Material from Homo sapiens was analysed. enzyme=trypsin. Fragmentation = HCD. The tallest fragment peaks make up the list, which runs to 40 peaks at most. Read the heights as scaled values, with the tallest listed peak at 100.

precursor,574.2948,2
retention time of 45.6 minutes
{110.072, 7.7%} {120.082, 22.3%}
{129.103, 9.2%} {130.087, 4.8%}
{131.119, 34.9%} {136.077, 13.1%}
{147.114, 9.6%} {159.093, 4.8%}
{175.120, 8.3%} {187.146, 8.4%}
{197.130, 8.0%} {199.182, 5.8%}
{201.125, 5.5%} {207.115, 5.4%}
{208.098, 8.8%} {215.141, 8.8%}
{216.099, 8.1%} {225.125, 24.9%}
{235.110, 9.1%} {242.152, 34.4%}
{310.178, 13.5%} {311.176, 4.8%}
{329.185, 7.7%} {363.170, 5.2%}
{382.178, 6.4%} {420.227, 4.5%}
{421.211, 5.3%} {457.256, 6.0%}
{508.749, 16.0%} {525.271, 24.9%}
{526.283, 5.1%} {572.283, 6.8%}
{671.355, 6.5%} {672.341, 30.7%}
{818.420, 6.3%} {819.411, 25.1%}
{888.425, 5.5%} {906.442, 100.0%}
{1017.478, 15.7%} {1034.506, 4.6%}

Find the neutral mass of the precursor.
Computed: 1146.575 Da. Method: (m/z − 1.00728) × 2.

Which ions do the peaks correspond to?
F immonium (120.082), y1-H2O (129.103), y1-NH3 (130.087), Y immonium (136.077), y1 (147.114), internal-SF-CO (207.115), internal-QS (216.099), b2-NH3 (225.125), internal-SF (235.110), b2 (242.152), y2 (310.178), b3-H2O (311.176), b3 (329.185), internal-QSF (363.170), internal-SFF (382.178), y3-H2O (420.227), y3-NH3 (421.211), y8-H2O(2+) (508.749), y4 (525.271), y5 (672.341), y6 (819.411), y7-H2O (888.425), y7 (906.442), y8-NH3 (1017.478), y8 (1034.506)

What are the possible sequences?
LQSFFSQYK
Est. probability: 99%